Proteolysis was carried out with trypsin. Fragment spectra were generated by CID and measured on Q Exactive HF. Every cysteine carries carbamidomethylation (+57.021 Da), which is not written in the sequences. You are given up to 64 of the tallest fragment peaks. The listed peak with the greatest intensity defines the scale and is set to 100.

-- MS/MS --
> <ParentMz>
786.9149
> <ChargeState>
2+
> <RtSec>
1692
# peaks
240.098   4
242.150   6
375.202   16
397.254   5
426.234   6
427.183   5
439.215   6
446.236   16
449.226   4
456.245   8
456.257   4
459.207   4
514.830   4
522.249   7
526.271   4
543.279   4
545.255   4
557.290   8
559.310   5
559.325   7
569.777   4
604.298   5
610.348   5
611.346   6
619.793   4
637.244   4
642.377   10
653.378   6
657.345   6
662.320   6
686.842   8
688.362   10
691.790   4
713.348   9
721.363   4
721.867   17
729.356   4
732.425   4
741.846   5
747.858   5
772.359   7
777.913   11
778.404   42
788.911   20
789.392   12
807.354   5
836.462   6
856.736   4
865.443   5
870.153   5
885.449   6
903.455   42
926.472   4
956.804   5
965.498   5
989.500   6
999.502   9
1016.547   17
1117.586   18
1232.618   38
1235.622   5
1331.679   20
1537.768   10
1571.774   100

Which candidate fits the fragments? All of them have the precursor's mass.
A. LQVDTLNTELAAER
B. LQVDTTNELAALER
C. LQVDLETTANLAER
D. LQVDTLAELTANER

LQVDTLNTELAAER, candidate A. b and y ions that find a matching peak: 12 for A, 8 for B, 6 for C and 8 for D.

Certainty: confident, 99%
Peak assignments: {"y3": 375.202, "y4": 446.236, "y5": 559.325, "y6": 688.362, "y8": 903.455, "y9": 1016.547, "y10": 1117.586, "y11": 1232.618, "y12": 1331.679, "b2": 242.150, "b4": 456.245, "b5": 557.290, "y8-H2O": 885.449, "y9-NH3": 999.502, "y12-H2O++": 657.345, "y13-H2O++": 721.363, "y13-NH3++": 721.867, "b4-NH3": 439.215, "p-H2O++": 777.913, "p-NH3++": 778.404}